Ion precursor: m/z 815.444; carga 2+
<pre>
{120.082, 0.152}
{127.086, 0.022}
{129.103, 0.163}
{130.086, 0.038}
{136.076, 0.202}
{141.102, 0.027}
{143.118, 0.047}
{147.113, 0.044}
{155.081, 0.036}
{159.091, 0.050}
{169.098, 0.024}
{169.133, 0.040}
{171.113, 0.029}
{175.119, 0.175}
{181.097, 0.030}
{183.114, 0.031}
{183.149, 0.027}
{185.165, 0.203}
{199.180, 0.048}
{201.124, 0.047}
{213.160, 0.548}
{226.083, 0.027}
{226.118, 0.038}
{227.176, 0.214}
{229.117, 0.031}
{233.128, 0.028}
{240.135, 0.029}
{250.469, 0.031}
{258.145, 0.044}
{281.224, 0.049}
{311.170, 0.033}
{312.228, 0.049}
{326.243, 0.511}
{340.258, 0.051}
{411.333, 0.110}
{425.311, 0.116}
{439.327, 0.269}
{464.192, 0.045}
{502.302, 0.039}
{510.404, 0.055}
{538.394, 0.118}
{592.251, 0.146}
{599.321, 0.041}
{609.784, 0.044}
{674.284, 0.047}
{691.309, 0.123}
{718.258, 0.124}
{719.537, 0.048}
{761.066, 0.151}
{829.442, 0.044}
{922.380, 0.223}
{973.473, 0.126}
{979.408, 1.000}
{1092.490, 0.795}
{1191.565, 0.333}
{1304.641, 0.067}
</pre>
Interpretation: VLLLVLGC[+57.0215]AVQC[+57.0215]ER
Probability correct: 99%
Formula: C70H124N20O20S2
Matched intensity: 70%
Protein match: Protein Daple (CCDC88C, Q9P219)
Explained peaks: int(LG-CO) at 143.12; int(LG) at 171.11; y1 at 175.12; a2 at 185.17; int(LL-CO) at 199.18; b2 at 213.16; int(LL) at 227.18; b3 at 326.24; int(LLL) at 340.26; a4 at 411.33; b4 at 439.33; y3 at 464.19; a5 at 510.40; b5 at 538.39; y4 at 592.25; y5-NH3 at 674.28; y7 at 922.38; y8 at 979.41; y9 at 1092.49; y10 at 1191.57; y11 at 1304.64

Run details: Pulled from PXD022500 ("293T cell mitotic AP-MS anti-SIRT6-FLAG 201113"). Species of origin: Homo sapiens. Conditions of this sample: strain: HEK293T; material: cells; treatment: paclitaxel (mitotic arrest); time: mitosis; medium: DMEM with 10% fetal bovine serum; extract: anti-FLAG immunoprecipitation, in-gel digest. The protease here was trypsin. MS instrument: Q Exactive HF | fragmentation: HCD.